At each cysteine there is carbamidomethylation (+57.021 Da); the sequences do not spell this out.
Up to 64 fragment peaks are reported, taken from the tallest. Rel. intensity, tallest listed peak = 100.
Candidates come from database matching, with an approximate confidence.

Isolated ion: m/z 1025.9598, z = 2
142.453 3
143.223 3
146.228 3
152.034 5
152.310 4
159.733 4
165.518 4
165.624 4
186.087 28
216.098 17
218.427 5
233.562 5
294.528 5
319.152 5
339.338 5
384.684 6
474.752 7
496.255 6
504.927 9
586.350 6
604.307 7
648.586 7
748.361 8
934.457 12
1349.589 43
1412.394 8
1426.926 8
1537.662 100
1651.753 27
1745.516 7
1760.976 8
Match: GQSQLGMNDDASVGSHSTFL (high)
Mods: none; Formula: C84H131N25O33S; Calculated mass: 2049.9062 Da; Precursor mass error: -0.6 ppm; Explained intensity: 60%; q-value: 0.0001; Precursor neutral mass: 2049.905 Da
Assigned peaks:
604.31	y5
748.36	y7
934.46	y9
1349.59	y13
1537.66	y15
186.09	b2
496.26	b5-H2O
216.10	int. QS

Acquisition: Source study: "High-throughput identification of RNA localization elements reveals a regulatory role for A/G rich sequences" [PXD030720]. The biological source of the sample is Mus musculus. Recorded for this sample: material: RNA pull-down eluate from differentiated neuronal cell lysate; extract: desthiobiotinylated RNA affinity purification. Protease for the digest: trypsin. Spectrometer: Q Exactive HF. Charge deconvolution was applied to those fragments whose charge was readable.